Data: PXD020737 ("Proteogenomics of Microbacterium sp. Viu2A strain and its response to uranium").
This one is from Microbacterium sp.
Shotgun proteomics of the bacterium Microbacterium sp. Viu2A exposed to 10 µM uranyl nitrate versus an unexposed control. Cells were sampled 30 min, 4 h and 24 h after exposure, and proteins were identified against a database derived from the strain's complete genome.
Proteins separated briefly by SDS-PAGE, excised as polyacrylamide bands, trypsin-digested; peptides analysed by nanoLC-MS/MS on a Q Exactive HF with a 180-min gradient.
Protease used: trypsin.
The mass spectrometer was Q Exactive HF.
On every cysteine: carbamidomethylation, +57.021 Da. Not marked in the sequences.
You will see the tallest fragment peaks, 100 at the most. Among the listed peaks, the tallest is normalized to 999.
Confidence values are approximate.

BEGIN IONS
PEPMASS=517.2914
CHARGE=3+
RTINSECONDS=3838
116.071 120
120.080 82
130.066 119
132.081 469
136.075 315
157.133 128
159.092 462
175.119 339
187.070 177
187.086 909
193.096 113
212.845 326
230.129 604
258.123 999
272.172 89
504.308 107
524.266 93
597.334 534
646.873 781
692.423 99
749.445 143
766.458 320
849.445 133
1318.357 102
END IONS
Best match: DSAVAAAQRIHAALR
Reliability: 60%
Explained peaks:
- 175.119: y1